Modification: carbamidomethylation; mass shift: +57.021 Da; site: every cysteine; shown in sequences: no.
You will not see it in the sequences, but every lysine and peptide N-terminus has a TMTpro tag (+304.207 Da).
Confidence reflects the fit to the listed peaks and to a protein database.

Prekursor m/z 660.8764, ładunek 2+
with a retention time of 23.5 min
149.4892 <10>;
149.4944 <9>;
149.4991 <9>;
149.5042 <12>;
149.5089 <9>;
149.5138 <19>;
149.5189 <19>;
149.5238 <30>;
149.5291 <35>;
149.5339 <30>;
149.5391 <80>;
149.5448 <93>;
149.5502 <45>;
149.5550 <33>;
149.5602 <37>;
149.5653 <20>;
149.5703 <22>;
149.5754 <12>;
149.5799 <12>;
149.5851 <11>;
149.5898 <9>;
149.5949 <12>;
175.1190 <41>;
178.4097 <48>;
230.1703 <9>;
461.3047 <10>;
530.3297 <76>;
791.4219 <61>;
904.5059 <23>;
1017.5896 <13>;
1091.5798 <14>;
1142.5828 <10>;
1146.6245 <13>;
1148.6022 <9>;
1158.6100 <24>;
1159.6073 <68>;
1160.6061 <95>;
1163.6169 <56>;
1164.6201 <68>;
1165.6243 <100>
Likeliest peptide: GVSQDLLER
How sure: very high
Next best: none close
Molecular formula: C50[13C]7H98N14[15N]2O19
Share of listed intensity explained: 18%
Bond coverage: 5 of 8
Protein match: DNA replication factor Cdt1 (CDT1, Q9H211)
Position in protein: 417-425
Organism: Homo sapiens
Observed mass: 1319.738 Da
Stretches of unproven order: G1-V2, S3-D5
Assignments: y1 (175.1190) | y4 (530.3297) | b2 (461.3047) | b5 (791.4219) | b6 (904.5059) | b7 (1017.5896) | b8 (1146.6245)

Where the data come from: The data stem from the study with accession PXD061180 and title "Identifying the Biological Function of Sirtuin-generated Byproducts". The sample analysed here came from Homo sapiens. The protease used was trypsin. Acquired on Orbitrap Fusion Lumos with HCD.